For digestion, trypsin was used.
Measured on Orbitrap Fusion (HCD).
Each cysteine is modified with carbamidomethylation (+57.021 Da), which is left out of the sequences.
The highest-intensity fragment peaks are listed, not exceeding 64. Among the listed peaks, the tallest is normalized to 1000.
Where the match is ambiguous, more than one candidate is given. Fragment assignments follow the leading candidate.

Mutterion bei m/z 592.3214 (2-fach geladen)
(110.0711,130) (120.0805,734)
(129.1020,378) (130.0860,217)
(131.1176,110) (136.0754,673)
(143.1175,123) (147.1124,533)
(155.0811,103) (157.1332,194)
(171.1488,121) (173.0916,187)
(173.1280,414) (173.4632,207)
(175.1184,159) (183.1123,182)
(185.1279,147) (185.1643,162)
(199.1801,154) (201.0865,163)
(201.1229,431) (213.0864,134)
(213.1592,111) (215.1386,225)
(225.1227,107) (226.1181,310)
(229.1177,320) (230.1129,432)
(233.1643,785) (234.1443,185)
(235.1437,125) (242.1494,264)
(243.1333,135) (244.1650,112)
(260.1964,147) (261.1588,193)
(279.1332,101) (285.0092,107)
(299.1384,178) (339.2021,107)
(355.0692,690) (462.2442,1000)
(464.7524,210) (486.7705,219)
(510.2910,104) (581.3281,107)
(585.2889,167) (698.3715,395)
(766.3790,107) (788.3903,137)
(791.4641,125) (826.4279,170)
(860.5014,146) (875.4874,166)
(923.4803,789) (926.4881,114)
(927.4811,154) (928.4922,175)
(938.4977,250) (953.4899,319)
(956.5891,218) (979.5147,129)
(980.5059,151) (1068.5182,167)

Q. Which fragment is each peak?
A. 147.1124 is y1 +K | 234.1443 is y2 +S | 585.2889 is y5 +SYT | 698.3715 is y6 +L | 826.4279 is y7 +Q | 923.4803 is y8 +P | 462.2442 is y8++ | 261.1588 is b2 +IF | 129.1020 is y1-H2O | 130.0860 is y1-NH3 | 233.1643 is a2 | 339.2021 is int PQL | 120.0805 is Imm-F | 136.0754 is Imm-Y

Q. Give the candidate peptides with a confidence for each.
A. IFPQLSYTSK (prob. 99%)

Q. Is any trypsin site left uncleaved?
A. No.

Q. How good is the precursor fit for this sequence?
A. The error is -0.2 ppm relative to the theoretical m/z of 592.3215.

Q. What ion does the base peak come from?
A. It is y8++ at m/z 462.2442: the last 8 residues (PQLSYTSK), charge 2+.

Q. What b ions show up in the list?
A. b2.